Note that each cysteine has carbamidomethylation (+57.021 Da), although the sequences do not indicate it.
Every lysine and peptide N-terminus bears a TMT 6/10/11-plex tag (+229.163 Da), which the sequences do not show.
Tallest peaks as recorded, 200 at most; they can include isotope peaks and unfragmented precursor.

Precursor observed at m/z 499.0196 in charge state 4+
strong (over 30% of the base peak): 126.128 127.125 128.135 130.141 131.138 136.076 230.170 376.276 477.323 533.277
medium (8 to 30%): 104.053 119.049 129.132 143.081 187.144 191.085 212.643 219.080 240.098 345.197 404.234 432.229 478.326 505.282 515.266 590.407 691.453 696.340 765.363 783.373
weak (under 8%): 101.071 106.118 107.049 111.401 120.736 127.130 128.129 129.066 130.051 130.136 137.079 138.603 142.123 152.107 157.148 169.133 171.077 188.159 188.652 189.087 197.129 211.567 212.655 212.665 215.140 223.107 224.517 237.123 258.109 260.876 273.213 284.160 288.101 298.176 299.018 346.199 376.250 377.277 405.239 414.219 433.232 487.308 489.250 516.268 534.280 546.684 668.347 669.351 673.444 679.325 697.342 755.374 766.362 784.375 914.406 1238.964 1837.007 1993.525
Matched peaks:
104.053: M immonium
126.128: reporter
127.125: reporter
127.130: reporter
128.129: reporter
128.135: reporter
129.132: reporter
130.136: reporter
130.141: reporter
131.138: reporter
136.076: Y immonium
137.079: Y immonium isotope
171.077: int ST-H2O
187.144: int TL-CO
189.087: int ST
191.085: int SM-CO
197.129: int TL-H2O
215.140: int TL
219.080: int SM
230.170: intact tag
345.197: b1
346.199: b1 isotope
376.276: y1
377.277: y1 isotope
404.234: a2
405.239: a2 isotope
414.219: b2-H2O
432.229: b2
433.232: b2 isotope
477.323: y2
478.326: y2 isotope
505.282: a3
515.266: b3-H2O
516.268: b3-H2O isotope
533.277: b3
534.280: b3 isotope
590.407: y3
668.347: a4
669.351: a4 isotope
673.444: y4-H2O
691.453: y4
696.340: b4
697.342: b4 isotope
755.374: a5
765.363: b5-H2O
766.362: b5-H2O isotope
783.373: b5
784.375: b5 isotope
914.406: b6
First choice: DSTYSMSSTLTLTK, probability 99%
Chemical formula: C80[13C]8H147N17[15N]2O30S
Matched intensity: 83%
Cleavages seen: 10 of 13
Observed mass: 1992.049 Da
Order not shown by the fragments: S7-L10

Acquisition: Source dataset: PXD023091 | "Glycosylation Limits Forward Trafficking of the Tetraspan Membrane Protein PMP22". Source species: Homo sapiens. Experimental condition: strain: HEK293; material: cell lysate; treatment: anti-myc co-immunoprecipitation (PMP22 bait); extract: anti-myc immunoprecipitate; method: TMT 6-plex, MudPIT LC-MS/MS. Proteins were cut into peptides with trypsin. The fragments were produced by HCD.